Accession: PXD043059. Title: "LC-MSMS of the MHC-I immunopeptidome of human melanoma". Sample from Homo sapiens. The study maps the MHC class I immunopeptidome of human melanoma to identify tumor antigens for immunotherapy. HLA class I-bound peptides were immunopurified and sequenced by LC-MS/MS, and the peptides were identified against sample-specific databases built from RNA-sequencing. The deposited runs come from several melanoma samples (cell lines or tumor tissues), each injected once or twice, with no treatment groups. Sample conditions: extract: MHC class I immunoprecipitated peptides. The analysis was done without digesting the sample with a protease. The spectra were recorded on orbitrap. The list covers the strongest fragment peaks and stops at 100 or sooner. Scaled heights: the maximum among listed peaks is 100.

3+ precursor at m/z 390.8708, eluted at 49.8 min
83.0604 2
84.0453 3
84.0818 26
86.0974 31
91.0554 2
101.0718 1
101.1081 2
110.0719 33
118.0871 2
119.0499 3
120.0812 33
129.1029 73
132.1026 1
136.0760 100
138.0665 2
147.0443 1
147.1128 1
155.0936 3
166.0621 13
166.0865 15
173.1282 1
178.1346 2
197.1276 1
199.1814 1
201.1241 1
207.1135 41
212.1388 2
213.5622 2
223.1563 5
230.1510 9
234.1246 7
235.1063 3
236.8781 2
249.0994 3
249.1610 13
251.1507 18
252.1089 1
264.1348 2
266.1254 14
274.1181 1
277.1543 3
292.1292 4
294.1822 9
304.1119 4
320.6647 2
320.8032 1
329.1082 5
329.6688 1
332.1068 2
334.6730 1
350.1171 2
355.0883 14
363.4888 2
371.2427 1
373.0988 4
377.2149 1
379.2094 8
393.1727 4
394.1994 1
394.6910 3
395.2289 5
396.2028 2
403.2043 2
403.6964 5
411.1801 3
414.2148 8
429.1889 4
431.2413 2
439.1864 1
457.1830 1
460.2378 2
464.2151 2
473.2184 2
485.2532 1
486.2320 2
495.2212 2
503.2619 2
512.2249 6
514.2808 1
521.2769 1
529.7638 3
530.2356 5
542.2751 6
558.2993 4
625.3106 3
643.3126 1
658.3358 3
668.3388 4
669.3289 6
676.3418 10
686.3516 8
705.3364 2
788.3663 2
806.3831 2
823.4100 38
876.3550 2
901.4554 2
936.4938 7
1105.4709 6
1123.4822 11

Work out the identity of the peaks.
y1 +F	166.0865
y2 +K	294.1822
y3 +T	395.2289
y5 +QY	686.3516
y6 +H	823.4100
y7 +I	936.4938
b2 +AY	235.1063
b4 +IH	485.2532
b8++	503.2619
y2-NH3	277.1543
y3-H2O	377.2149
y5-H2O	668.3388
y5-NH3	669.3289
y5-H2O++	334.6730
y6-NH3	806.3831
y6-H2O++	403.2043
y6-NH3++	403.6964
y7-NH3++	460.2378
b4-H2O++	234.1246
a2	207.1135
internal TK-H2O	212.1388
internal IH-CO	223.1563
internal TK	230.1510
internal IH	251.1507
internal QY-CO	264.1348
internal HQ	266.1254
internal QY	292.1292
internal IHQ	379.2094
internal YIH	414.2148
internal HQY	429.1889
internal HQYT	530.2356
internal YIHQ	542.2751
immonium Q-NH3	84.0453
immonium K-NH3	84.0818
immonium L/I	86.0974
immonium Q	101.0718
immonium K	101.1081
immonium H	110.0719
immonium F	120.0812
immonium Y	136.0760

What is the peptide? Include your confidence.
AYIHQYTKF
Match confidence: almost certain

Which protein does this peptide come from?
Tubulin delta chain (TUBD1, Q9UJT1), residues 421 to 429.